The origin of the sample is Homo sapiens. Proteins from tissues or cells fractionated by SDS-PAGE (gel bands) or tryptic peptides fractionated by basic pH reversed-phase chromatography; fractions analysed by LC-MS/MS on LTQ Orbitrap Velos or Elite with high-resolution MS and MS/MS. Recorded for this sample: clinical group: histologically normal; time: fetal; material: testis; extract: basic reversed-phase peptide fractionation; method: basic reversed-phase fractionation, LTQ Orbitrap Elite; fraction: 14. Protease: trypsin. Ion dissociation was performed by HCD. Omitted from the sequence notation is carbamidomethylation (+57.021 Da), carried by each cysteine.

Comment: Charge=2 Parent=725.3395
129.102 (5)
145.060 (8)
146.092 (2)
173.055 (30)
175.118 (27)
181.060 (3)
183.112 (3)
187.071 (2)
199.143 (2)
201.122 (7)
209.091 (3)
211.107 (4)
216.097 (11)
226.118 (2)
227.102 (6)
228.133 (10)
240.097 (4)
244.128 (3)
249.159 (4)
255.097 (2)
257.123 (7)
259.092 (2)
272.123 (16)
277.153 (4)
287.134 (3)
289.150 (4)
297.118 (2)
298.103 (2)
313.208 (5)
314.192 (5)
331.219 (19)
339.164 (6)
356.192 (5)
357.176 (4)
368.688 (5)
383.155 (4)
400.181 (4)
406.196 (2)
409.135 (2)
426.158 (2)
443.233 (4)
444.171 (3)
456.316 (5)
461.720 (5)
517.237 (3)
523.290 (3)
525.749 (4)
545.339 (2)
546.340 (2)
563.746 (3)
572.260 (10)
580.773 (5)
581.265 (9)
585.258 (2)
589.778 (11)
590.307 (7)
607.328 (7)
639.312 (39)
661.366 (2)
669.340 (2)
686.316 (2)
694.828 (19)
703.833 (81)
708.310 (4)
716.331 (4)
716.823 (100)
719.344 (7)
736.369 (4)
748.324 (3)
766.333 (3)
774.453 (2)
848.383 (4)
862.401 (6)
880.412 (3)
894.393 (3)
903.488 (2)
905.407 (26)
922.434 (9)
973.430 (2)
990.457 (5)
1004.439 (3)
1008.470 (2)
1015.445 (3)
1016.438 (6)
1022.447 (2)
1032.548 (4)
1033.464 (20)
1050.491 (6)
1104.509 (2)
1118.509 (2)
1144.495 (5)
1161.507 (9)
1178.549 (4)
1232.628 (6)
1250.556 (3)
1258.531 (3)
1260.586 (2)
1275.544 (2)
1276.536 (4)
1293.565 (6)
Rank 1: (+43.01)-EVQQGEEFERR
Probability correct: 99%
Modifications: carbamylation on the N-terminus
Calculated monoisotopic mass: 1448.6644 Da
Bonds covered: 9 of 10
Species: Homo sapiens
Precursor neutral mass: 1448.664 Da
Interpreted peaks:
- 716.823: precursor-NH3++
- 639.312: y10++
- 173.055: b1+
- 175.118: y1+
- 905.407: y7-NH3+
- 1033.464: y8-NH3+
- 331.219: y2+
- 272.123: b2+
- 589.778: y9++
- 228.133: internal VQ
- 922.434: y7+
- 581.265: y9-NH3++
- 145.060: a1+
- 719.344: y5-NH3+
- 607.328: y4+
- 257.123: internal QQ
- 590.307: y4-NH3+
- 1050.491: y8+
- 356.192: internal VQQ
- 314.192: y2-NH3+
- 580.773: y9-H2O++
- 313.208: y2-H2O+
- 368.688: y5++
- 461.720: y7++
- 736.369: y5+
- 525.749: y8++
- 383.155: b3-NH3+
- 400.181: b3+
- 443.233: y3-NH3+
- 848.383: y6-NH3+
- 716.331: precursor-H2O++
- 1178.549: y9+
- 517.237: y8-NH3++
- 244.128: a2+
- 1258.531: b10-NH3+
- 444.171: internal QGEE
- 259.092: internal EE
- 1275.544: b10+
- 1260.586: y10-NH3+
- 187.071: internal GE
- 585.258: b5+